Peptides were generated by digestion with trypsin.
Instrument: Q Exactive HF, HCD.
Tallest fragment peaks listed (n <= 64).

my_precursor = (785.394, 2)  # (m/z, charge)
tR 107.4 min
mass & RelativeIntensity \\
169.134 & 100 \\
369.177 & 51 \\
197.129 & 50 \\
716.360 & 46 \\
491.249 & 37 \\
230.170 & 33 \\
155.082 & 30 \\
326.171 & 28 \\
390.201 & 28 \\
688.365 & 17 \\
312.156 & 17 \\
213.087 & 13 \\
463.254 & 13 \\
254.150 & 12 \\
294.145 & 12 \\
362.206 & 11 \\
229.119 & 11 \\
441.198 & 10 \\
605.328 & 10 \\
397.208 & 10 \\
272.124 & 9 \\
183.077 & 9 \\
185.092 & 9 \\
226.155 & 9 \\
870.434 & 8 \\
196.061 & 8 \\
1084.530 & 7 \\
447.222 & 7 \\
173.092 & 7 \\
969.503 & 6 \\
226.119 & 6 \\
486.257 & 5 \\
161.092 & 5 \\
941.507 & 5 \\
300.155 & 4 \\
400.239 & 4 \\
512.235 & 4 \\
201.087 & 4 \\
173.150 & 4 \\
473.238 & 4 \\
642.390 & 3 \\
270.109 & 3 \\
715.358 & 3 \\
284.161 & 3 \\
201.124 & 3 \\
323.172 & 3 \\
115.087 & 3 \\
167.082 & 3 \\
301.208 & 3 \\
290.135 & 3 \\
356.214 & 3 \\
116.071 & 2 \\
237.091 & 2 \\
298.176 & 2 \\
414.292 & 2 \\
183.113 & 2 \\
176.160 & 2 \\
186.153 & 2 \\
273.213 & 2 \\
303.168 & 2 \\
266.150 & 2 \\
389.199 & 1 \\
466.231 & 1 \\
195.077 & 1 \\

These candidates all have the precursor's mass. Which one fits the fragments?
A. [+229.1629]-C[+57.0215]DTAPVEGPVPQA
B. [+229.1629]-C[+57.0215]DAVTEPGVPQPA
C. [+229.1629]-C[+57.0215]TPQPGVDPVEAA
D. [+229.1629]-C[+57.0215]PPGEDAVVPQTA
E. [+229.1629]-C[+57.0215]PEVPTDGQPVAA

Choice C ([+229.1629]-C[+57.0215]TPQPGVDPVEAA).

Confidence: near certain, 99%
Annotation:
161.09 y2
230.17 tag ion
254.15 int. PGV
272.12 y3-H2O
290.14 y3
300.16 int. VEA
312.16 int. VDP
323.17 int. PQP
326.17 int. PVE
362.21 a1
369.18 int. PGVD
389.20 y4
390.20 b1
397.21 int. PVEA
441.20 int. DPVE
463.25 a2
466.23 int. PGVDP
473.24 b2-H2O
486.26 y5
491.25 b2
688.37 a4
716.36 b4
870.43 b6
941.51 a7
969.50 b7
1084.53 b8